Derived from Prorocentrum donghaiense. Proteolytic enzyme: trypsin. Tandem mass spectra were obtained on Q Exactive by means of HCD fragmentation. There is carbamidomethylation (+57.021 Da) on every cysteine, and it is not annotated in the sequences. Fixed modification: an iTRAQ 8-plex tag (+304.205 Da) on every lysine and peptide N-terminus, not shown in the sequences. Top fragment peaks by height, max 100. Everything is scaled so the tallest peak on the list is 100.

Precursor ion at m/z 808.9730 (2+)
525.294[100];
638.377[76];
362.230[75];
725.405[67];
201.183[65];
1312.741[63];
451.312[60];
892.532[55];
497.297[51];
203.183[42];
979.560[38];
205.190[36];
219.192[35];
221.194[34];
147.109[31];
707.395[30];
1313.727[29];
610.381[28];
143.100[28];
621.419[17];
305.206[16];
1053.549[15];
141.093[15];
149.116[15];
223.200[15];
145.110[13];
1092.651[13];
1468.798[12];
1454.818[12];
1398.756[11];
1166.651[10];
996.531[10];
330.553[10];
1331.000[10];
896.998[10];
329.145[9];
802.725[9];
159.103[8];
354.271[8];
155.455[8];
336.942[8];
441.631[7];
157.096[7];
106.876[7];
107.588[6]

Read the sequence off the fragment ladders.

Precursor m/z 808.9730, charge 2+, neutral mass 1615.931 Da.

y series, reading in from the C-terminus, initial value water plus a proton (19.018):
y1 451.312: +432.294 = K(+304.21)
y3 621.419: +170.107 = possibly A + V, or G + L/I
y 892.532: +271.113 = possibly D + R
y 979.560: +87.028 = S
y 1092.651: +113.091 = L/I
Last y ion to MH+: 524.29 = possibly G + Y, after taking off the terminal +304.21

The b series goes from the N-terminus, and its starting value is a proton (1.007):
b1 362.230: +361.223 = G with the terminal +304.21
b2 525.294: +163.064 = Y
b3 638.377: +113.083 = L/I
b4 725.405: +87.028 = S
b 996.531: +271.126 = possibly D + R
b 1053.549: +57.018 = G
b 1166.651: +113.102 = L/I
The gap from the last b ion to the whole peptide (MH+, less water) is 432.28, which corresponds to K(+304.21)

That gives GYLS[271.126 Da]GLK; these steps do not settle the rest. Leu and Ile weigh the same, so both are written L.

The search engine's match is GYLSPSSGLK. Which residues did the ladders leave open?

271.126 = PSS (calculated 271.117)
Peptide mass: 1615.939 Da (calculated).

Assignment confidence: 0.99
Peak identities: 329.145 is int. PSSG, 362.230 is b1, 451.312 is y1, 497.297 is a2, 525.294 is b2, 610.381 is a3, 621.419 is y3, 638.377 is b3, 707.395 is b4-18, 725.405 is b4, 892.532 is y6, 979.560 is y7, 996.531 is b7, 1053.549 is b8, 1092.651 is y8, 1166.651 is b9